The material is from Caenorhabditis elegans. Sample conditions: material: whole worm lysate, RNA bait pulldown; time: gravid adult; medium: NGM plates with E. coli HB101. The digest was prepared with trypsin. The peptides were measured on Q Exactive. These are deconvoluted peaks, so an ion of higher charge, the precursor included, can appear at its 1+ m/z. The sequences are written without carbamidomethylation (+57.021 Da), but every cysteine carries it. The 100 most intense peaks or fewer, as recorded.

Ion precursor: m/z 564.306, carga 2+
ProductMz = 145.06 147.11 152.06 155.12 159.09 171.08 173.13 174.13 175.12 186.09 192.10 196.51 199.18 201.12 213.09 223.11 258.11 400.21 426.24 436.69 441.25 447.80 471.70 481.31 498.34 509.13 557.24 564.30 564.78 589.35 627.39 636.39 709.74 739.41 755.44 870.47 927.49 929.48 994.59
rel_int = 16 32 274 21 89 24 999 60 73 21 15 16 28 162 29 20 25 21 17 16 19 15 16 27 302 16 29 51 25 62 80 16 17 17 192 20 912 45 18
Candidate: SIGDQEPLIR 0.99
Modified residues: none
Monoisotopic mass: 1126.5982 Da
Bond coverage: 6 of 9
From protein: Importin N-terminal domain-containing protein (imb-2, A0A131MBF9)
Residues: 97-106
Neutral mass: 1126.597 Da
Residues the ladder does not order: S1-I2, P7-I9
Annotation: a2 = 173.13, a2 iso1 = 174.13, y1 = 175.12, b2 = 201.12, internal-QE = 258.11, y4-NH3 = 481.31, y4 = 498.34, y5 = 627.39, y6 = 755.44, y7 = 870.47, y8 = 927.49